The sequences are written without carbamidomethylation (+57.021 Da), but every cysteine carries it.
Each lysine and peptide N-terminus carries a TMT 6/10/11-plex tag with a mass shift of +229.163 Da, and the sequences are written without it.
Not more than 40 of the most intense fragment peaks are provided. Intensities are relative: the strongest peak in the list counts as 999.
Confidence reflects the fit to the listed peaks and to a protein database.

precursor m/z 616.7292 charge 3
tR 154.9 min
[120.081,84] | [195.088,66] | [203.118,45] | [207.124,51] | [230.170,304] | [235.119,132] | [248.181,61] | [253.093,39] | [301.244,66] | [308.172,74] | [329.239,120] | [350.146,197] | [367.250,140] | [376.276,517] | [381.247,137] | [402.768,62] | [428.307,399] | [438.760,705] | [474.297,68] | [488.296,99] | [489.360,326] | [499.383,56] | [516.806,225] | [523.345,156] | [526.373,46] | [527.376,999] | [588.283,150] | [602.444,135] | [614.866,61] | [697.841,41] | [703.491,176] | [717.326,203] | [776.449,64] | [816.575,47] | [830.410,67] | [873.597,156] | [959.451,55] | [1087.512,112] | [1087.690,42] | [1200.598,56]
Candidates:
1) VVVPHDVGLTILK	99%
Mods: only the fixed ones
Chemical formula: C81[13C]8H152N18[15N]2O21
Error: +0.4 ppm
Explained intensity: 77%
Backbone bonds with an ion: 11 of 12
Protein: Heat shock 70 kDa protein 12B (HSPA12B, Q96MM6)
Measured neutral mass: 1847.166 Da
Order taken from the database: P4-H5
Peak annotations: 207.124 [internal-PH-CO], 230.170 [intact tag], 235.119 [internal-PH], 253.093 [internal-HD], 301.244 [a1+], 329.239 [b1+], 350.146 [internal-PHD], 376.276 [y1+], 381.247 [b5++], 428.307 [b2+], 438.760 [b6++], 474.297 [y11+++], 488.296 [b7++], 489.360 [y2+], 499.383 [a3+], 516.806 [b8++], 527.376 [b3+], 602.444 [y3+], 614.866 [b10-H2O++], 703.491 [y4+], 816.575 [y5+], 873.597 [y6+], 1087.690 [y8+]

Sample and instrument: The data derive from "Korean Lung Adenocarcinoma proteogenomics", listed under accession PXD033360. Source species: Homo sapiens. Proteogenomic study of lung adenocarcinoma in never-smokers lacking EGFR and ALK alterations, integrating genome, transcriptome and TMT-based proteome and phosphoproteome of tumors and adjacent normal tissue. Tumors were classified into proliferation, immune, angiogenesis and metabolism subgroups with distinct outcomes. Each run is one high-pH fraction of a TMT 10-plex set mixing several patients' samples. Conditions of this sample: material: lung tissue; clinical group: never-smoker lung adenocarcinoma without EGFR or ALK alteration; extract: tryptic peptides, high-pH reversed-phase fraction, global proteome; fraction: 20. Cleaved with trypsin. The peptide ions were fragmented by HCD; the mass spectrometer was Q Exactive.